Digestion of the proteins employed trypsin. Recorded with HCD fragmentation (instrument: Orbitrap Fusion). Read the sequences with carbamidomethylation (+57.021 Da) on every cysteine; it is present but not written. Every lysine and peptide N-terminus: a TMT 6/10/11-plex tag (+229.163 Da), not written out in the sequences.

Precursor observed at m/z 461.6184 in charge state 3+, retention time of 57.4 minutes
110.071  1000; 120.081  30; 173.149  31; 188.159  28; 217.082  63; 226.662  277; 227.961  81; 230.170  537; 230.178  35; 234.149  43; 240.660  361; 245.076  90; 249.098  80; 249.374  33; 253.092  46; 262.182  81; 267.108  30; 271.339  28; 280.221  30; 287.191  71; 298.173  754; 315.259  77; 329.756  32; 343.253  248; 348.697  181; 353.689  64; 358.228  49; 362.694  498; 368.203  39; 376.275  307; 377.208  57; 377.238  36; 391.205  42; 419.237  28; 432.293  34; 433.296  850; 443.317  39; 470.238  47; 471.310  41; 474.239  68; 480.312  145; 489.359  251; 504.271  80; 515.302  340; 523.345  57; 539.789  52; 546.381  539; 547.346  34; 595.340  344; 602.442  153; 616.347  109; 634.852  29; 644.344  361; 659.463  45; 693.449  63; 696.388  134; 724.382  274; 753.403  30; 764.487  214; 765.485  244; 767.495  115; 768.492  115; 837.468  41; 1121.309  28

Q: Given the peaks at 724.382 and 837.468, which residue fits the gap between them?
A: The step is 113.086; leucine or isoleucine (L/I) has residue mass 113.084 and matches it.

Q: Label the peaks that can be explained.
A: 376.28 is y1; 433.30 is y2; 546.38 is y3; 659.46 is y4; 343.25 is b1; 480.31 is b2; 240.66 is b2(2+); 595.34 is b3; 298.17 is b3(2+); 724.38 is b4; 362.69 is b4(2+); 837.47 is b5; 419.24 is b5(2+); 353.69 is b4-H2O(2+); 315.26 is a1; 696.39 is a4; 217.08 is int DE-CO; 245.08 is int DE; 253.09 is int HD; 110.07 is H immonium; 230.17 is intact tag

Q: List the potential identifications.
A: LHDEILGK (0.99)

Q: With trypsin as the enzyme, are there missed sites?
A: No missed cleavages.

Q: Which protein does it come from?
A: Short stop, isoform H (shot, A1Z9J3), residues 6707 to 6714.